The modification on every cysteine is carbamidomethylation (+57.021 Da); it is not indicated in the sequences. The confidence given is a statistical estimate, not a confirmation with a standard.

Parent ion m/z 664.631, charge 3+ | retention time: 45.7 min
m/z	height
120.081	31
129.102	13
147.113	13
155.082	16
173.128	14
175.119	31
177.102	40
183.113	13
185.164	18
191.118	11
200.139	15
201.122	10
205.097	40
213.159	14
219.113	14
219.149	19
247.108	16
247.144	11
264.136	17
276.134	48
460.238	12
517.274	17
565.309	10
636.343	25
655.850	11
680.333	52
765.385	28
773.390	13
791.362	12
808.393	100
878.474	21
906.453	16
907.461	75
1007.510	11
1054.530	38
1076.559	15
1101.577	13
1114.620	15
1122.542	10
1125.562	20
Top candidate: QYMEGFNDELEAFKDR - 90%
Elemental formula: C87H126N22O30S | Calculated mass: 1990.8731 Da | Backbone bonds with an ion: 7 of 15 | From protein: Hsp90 co-chaperone Cdc37 (CDC37, Q5EAC6) | Neutral mass: 1990.871 Da
Labelled peaks:
mz,ion
175.119,y1
565.309,y4
636.343,y5
765.385,y6
878.474,y7
1007.510,y8
1122.542,y9
264.136,a2
120.081,F immonium
Looks chimeric with: GFAFVQYVNER (2+), giving b2 205.097, b3 276.134, y4 517.274, y5 680.333, y6 808.393, y7 907.461, y8 1054.530, y9 1125.562

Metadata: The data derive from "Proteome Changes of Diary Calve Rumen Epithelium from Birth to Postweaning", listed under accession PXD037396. The analysed material came from Bos taurus. Conditions of this sample: strain: Holstein; material: rumen epithelium. Proteins were subjected to digestion with trypsin. Fragment spectra were generated by HCD and measured on Q Exactive HF.